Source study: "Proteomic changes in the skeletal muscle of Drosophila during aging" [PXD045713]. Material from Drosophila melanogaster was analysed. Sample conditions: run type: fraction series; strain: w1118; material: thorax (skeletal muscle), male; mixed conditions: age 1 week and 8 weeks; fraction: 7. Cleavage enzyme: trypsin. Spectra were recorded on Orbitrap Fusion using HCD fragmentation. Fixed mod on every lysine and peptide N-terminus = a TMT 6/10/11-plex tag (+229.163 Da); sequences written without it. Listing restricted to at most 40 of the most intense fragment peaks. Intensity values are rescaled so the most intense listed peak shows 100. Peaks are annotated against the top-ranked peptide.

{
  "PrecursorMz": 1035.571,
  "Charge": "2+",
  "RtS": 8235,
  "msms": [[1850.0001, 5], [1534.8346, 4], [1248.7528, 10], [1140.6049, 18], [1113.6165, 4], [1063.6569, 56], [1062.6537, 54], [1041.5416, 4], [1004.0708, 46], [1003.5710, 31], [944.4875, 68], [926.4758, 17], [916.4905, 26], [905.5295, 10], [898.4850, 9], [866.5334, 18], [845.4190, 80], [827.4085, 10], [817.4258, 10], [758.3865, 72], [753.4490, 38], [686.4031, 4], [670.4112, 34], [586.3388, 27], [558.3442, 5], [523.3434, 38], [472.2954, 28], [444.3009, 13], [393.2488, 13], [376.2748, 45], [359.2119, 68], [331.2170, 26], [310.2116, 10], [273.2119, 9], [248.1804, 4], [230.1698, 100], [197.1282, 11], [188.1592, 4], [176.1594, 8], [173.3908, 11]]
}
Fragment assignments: 376.2748 (y1 +K), 523.3434 (y2 +F), 670.4112 (y3 +F), 359.2119 (b1 +E), 472.2954 (b2 +I), 586.3388 (b3 +N), 758.3865 (b5 +GD), 845.4190 (b6 +S), 944.4875 (b7 +V), 1041.5416 (b8 +P), 1140.6049 (b9 +V), 753.4490 (y4-CH4SO), 866.5334 (y5-CH4SO), 1062.6537 (y7-CH4SO), 1248.7528 (y9-CH4SO), 1534.8346 (y12-CH4SO), 827.4085 (b6-H2O), 926.4758 (b7-H2O), 331.2170 (a1), 444.3009 (a2), 558.3442 (a3), 817.4258 (a6), 916.4905 (a7), 1003.5710 (p-CH4SO^2), 197.1282 (int. VP), 310.2116 (int. PVL), 230.1698 (cleaved tag), 1004.0708 (p-CH4SO^2 13C), 1063.6569 (y7-CH4SO 13C)
Top candidate: EINGDSVPVLM[+15.9949]FFK
Confidence: 99%
Modifications: oxidation on M11 | Explained intensity: 92% | Bonds covered: 11 of 13 | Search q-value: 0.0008 | Precursor neutral mass: 2069.127 Da